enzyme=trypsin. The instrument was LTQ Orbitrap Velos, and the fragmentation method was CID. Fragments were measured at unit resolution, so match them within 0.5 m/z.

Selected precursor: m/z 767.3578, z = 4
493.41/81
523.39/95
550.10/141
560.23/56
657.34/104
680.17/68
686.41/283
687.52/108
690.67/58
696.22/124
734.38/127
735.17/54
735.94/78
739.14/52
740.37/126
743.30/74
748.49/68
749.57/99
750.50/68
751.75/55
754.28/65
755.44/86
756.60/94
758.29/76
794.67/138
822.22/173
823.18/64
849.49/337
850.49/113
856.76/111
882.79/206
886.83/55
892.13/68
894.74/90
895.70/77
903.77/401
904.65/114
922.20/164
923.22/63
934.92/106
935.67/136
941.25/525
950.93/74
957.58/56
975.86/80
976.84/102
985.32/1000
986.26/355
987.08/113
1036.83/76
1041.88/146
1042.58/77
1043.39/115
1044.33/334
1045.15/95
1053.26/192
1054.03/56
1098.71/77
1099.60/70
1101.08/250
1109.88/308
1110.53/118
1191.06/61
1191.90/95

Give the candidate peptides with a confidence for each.
FVYSSSENAIYYLNGHDGSLYYTGFAK
How sure: 0.99
Alternative assignments: nothing close

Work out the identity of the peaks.
523.39 [y5]; 657.34 [y17+++]; 686.41 [y6]; 687.52 [y6 M+1]; 756.60 [y20+++ or y14-H2O++]; 822.22 [y15++]; 849.49 [y7]; 850.49 [y7 M+1]; 903.77 [y16++]; 941.25 [y25+++]; 985.32 [y17++ or b9]; 1041.88 [y18++]; 1053.26 [b19++]; 1098.71 [b10]; 1109.88 [b20++]; 1191.06 [b21++]